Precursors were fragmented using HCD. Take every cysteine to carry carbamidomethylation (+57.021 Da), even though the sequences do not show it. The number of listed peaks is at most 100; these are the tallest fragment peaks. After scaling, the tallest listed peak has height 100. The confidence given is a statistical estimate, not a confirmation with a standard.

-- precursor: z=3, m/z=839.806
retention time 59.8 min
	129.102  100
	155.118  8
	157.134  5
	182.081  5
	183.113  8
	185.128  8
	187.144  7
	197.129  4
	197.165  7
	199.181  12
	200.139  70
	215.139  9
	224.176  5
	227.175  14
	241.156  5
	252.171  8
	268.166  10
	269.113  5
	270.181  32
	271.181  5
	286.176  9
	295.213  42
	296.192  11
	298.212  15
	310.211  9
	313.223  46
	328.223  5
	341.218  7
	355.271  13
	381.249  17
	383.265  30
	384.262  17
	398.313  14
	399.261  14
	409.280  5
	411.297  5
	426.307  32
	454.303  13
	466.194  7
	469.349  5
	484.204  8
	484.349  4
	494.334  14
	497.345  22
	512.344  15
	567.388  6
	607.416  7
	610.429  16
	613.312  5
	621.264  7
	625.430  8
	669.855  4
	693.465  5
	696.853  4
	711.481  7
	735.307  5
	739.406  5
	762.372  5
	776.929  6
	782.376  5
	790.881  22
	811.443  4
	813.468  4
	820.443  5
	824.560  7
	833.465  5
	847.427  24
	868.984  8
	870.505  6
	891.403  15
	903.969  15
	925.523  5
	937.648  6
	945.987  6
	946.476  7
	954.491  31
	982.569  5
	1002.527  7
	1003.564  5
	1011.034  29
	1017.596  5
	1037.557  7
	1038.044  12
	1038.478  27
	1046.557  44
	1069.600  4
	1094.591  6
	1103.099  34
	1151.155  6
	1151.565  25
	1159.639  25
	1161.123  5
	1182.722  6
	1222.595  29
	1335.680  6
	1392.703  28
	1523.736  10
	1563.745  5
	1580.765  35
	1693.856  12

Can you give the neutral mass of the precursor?
First m/z − 1.00728, then × 3: 2516.396 Da.

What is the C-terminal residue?
Y = tyrosine.

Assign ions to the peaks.
y1	182.081
y2	269.113
y4	484.204
y5	621.264
y6	735.307
y7	891.403
y8	1038.478
y9	1151.565
y10	1222.595
y11	1335.680
y12	1392.703
y12++	696.853
y13	1523.736
y13++	762.372
y14	1580.765
y14++	790.881
y15	1693.856
y15++	847.427
y16++	903.969
y17++	954.491
y18++	1011.034
y19++	1046.557
y20++	1103.099
y21++	1159.639
b2	200.139
b3	313.223
b4	426.307
b5	497.345
b6	610.429
b7	711.481
b8	824.560
b9	937.648
b12	1182.722
b19++	1017.596
y4-H2O	466.194
y14-NH3	1563.745
y14-NH3++	782.376
y17-NH3++	945.987
y18-NH3++	1002.527
y19-H2O++	1037.557
y19-NH3++	1038.044
y20-NH3++	1094.591
b2-NH3	183.113
b3-H2O	295.213
b4-NH3	409.280
b7-H2O	693.465
a4	398.313
a5	469.349
internal IA-CO	157.134
internal IA	185.128
internal LT-CO	187.144
internal LT-H2O	197.129
internal LI-CO	199.181
internal LT	215.139
internal LI	227.175
internal ALT-H2O	268.166
internal ALT	286.176
internal LIA	298.212
internal LTL-H2O	310.211
internal LTL	328.223
internal KLI	355.271
internal IALT	399.261
internal LIAL	411.297

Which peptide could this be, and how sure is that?
AKLIALTLLGMGLALFRNHQSSY
Confidence: 99%

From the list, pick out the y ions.
y1, y2, y4, y5, y6, y7, y8, y9, y10, y11, y12, y13, y14, y15, y16, y17, y18, y19, y20 and y21.

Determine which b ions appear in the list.
b2, b3, b4, b5, b6, b7, b8, b9, b12 and b19.

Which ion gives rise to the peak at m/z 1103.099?
m/z 1103.099 represents y20++, namely the last 20 residues (IALTLLGMGLALFRNHQSSY), charge 2+.